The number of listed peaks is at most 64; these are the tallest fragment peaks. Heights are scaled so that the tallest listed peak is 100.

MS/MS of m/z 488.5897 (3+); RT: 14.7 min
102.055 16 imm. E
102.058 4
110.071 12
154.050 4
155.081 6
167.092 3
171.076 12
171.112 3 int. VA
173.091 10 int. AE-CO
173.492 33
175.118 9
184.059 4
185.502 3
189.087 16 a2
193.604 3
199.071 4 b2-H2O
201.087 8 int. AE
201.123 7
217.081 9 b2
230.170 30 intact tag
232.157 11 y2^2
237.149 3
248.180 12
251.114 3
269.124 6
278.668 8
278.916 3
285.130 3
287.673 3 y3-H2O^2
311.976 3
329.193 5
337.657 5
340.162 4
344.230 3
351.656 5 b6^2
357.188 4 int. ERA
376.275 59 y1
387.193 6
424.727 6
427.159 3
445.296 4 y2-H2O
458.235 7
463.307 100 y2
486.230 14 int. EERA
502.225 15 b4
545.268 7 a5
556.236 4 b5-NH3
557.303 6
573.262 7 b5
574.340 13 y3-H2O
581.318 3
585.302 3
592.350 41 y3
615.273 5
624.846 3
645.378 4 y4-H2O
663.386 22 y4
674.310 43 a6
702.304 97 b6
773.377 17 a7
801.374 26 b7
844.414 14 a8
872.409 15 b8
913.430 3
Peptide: SEERAEVAESK[+229.1629]
Probability correct: 0.99
Runners-up: none close
Formula: C57[13C]4H103N16[15N]O24
Theoretical neutral mass: 1462.7466 Da
Mass error: +0.4 ppm
Backbone bonds with an ion: 8 of 10
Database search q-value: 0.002
Order not fixed by the main ion series: S1-E2, E3-R4

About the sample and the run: Source organism: Sus scrofa domesticus. The sample: strain: Large White; material: myocardial tissue. Digestion enzyme: trypsin. MS/MS on Orbitrap Fusion, fragmentation by HCD.